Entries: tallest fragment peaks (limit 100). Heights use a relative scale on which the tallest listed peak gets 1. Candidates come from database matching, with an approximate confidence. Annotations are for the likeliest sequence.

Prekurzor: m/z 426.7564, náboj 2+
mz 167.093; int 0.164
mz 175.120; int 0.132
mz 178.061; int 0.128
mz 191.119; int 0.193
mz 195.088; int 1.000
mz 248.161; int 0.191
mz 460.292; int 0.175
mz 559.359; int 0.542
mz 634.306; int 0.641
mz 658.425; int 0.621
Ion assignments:
* 175.120 = y1+
* 460.292 = y4+
* 559.359 = y5+
* 658.425 = y6+
* 195.088 = b2+
* 167.093 = a2+
Best candidate: GHVVLATR
Estimated confidence: 0.99
Elemental formula: C37H65N13O10 | Calculated mass: 851.4977 Da | Precursor mass error: +0.6 ppm | Measured neutral mass: 851.498 Da

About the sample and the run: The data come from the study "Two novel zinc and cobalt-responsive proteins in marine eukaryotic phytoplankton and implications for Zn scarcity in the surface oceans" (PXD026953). Sample details: organism: Thalassiosira pseudonana; strain: CCMP1335; material: whole cells; treatment: cobalt added (no zinc); time: log phase; medium: EDTA-buffered trace metal seawater medium. Digest: trypsin. Mass spectrometer: Q Exactive.